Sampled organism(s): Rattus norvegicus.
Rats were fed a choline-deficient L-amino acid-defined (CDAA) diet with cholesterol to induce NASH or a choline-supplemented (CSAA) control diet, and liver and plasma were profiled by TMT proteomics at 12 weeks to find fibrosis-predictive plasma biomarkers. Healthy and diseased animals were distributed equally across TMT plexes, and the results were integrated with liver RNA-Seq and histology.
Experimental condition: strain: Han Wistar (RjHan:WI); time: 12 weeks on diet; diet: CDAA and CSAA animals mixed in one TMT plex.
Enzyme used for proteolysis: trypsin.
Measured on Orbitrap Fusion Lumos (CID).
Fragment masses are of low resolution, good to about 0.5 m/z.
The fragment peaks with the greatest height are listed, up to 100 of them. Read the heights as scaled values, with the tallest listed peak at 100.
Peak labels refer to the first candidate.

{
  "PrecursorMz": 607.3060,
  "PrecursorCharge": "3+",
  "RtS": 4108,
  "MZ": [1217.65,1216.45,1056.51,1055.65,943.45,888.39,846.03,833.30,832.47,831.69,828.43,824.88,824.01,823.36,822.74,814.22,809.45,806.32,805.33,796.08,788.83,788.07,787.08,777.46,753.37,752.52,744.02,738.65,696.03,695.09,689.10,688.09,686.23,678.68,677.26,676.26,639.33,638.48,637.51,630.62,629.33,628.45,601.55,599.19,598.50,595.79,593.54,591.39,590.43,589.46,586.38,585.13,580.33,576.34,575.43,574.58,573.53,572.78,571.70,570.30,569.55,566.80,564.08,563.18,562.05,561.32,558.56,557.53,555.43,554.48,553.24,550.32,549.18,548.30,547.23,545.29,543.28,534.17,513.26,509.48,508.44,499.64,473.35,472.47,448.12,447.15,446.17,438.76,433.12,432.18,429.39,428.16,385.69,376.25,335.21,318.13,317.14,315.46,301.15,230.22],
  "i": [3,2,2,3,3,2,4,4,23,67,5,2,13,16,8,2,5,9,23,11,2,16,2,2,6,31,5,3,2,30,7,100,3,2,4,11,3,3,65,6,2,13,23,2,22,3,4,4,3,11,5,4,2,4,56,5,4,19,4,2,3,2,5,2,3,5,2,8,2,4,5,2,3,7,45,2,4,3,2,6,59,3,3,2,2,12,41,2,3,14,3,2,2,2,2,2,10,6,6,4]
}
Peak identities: 688.09 [b8^2], 637.51 [y9^2], 508.44 [y7^2], 547.23 [b3], 446.17 [y4], 752.52 [b9^2 or y11^2], 695.09 [y10^2], 601.55 [p-H2O^3], 805.33 [b5], 572.78 [y8^2], 823.36 [b11^2], 788.07 [b10^2], 432.18 [b2], 628.45 [y9-H2O^2], 447.15 [y4 isotope], 676.26 [b4], 317.14 [y3 or b1], 806.32 [b5 isotope], 548.30 [b3 isotope], 561.32 [y5], 677.26 [b4 isotope], 433.12 [b2 isotope]
Assignment: (+229.16)-SDDEEPK(+229.16)DEAAR
Probability correct: 99%
Modifications: a TMT 6/10/11-plex tag on the N-terminus and a TMT 6/10/11-plex tag on K7; Molecular formula: C69[13C]8H124N18[15N]2O30; Calculated mass: 1818.9001 Da; Precursor error: -2.2 ppm; Share of listed intensity explained: 56%; Cleavages seen: 8 of 11; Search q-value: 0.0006; Source protein: Membrane-associated progesterone receptor component 1 (Pgrmc1, P70580); Location: 181-192; Species: Rattus norvegicus; Termini: one end was not made by the enzyme; Order taken from the database: S1-D2, P6-K7, E9-A10